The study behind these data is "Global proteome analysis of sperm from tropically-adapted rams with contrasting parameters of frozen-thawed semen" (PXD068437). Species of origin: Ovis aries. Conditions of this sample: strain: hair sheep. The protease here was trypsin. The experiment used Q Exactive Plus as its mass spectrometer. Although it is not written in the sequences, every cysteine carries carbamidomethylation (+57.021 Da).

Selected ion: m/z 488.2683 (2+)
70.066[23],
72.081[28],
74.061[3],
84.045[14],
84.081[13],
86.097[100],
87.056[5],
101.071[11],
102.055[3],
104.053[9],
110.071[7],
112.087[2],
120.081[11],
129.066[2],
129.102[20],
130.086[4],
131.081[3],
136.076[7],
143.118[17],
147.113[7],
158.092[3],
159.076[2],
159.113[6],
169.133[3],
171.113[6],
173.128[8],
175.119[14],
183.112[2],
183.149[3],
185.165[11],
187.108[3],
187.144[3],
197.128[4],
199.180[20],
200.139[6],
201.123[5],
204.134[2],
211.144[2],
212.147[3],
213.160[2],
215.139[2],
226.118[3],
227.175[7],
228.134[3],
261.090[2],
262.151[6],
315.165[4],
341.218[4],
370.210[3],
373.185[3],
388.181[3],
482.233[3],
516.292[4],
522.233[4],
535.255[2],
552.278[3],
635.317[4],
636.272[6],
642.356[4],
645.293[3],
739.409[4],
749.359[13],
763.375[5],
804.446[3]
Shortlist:
1. LVQLMESR | 0.99
Mods: none
Monoisotopic mass: 974.5219 Da
Share of listed intensity explained: 45%
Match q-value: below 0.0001
Source protein: IQ motif containing F5 (IQCF5, A0AC11CS91)
Neutral mass: 974.522 Da
Identified fragments:
* 175.119 = y1+
* 262.151 = y2+
* 522.233 = y4+
* 635.317 = y5+
* 763.375 = y6+
* 213.160 = b2+
* 341.218 = b3+
* 158.092 = y1-NH3+
* 373.185 = y3-H2O+
* 185.165 = a2+
* 72.081 = V immonium
* 84.045 = E-H2O immonium
* 86.097 = L/I immonium
* 101.071 = Q immonium
* 102.055 = E immonium
* 104.053 = M immonium
* 112.087 = R-NH3 immonium